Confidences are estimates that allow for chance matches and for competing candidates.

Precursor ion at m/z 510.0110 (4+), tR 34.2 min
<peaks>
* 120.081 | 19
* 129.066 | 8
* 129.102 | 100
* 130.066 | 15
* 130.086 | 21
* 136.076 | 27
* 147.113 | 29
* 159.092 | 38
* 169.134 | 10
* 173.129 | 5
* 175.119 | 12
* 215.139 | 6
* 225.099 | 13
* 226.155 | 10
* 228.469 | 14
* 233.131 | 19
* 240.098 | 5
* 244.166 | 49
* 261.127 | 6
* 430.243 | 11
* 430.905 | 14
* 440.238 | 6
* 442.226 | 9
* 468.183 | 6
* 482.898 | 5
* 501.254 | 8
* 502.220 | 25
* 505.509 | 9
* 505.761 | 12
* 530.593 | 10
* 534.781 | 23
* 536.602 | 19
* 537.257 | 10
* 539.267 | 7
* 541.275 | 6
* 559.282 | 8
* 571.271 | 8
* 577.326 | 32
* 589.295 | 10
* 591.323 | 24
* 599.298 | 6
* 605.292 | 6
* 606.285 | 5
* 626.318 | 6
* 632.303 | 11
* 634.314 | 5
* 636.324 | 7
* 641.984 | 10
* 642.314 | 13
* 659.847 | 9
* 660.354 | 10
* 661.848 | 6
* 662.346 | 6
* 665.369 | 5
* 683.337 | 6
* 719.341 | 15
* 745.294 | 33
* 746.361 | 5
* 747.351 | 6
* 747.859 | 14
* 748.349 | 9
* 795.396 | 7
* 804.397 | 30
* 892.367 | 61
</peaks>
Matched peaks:
ion	m/z
y1	147.113
y2	244.166
y3	430.243
y5	632.303
y6	719.341
y16+++	641.984
b9++	534.781
b10++	591.323
b11++	659.847
b11+++	440.238
b14++	804.397
b14+++	536.602
y1-H2O	129.102
y1-NH3	130.086
y2-H2O	226.155
b14-H2O++	795.396
a2	215.139
p-H2O++++	505.509
W immonium	159.092
p-H2O++++ M+1	505.761
y16+++ M+1	642.314
b11++ M+1	660.354
Assignment: IEDRGNLRNIHSSDWPK 0.99
Monoisotopic mass: 2036.0188 Da
Explained intensity: 48%
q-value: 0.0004
Protein match: RNA transcription, translation and transport factor protein (RTRAF, Q9Y224)
Residues: 42-58
Species: Homo sapiens
Stretches of unproven order: E2-N9, S13-D14

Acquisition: Organism(s): Homo sapiens. Sample details: strain: HEK-293T; material: nuclear extract; extract: mNeonGreen-Trap immunoprecipitation. Protease used: trypsin. Instrument = Orbitrap Exploris 480; fragmentation = HCD.